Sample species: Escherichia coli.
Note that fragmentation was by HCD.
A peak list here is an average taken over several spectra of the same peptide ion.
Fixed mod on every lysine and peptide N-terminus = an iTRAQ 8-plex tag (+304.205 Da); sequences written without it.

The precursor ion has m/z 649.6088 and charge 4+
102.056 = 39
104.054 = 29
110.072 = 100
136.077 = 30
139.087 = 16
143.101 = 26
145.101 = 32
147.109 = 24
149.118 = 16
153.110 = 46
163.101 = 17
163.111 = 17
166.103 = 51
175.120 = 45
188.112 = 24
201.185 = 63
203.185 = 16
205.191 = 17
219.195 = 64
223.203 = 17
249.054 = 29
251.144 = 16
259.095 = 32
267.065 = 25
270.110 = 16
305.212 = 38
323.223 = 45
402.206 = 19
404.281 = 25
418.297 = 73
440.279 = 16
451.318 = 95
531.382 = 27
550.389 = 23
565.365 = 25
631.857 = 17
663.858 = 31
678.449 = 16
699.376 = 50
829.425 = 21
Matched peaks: {"y1 +K": 451.32, "y2 +N": 565.37, "y3 +I": 678.45, "b1 +I": 418.30, "b2 +I": 531.38, "b9++": 663.86, "b10++ +A": 699.38, "b12++ +ME": 829.43, "E immonium": 102.06, "M immonium": 104.05, "H immonium": 110.07, "tag ion": 305.21}
Top hit: IIHPM[+15.9949]GEIDAMEFLINK, firm, 98%
Mods: oxidation on M5
Cleavages seen: 8 of 16
Source protein: Transcription termination factor Rho (rho, P0AG30)
Taxon: Escherichia coli
Order not fixed by the main ion series: H3-D9, M11-E12, F13-L14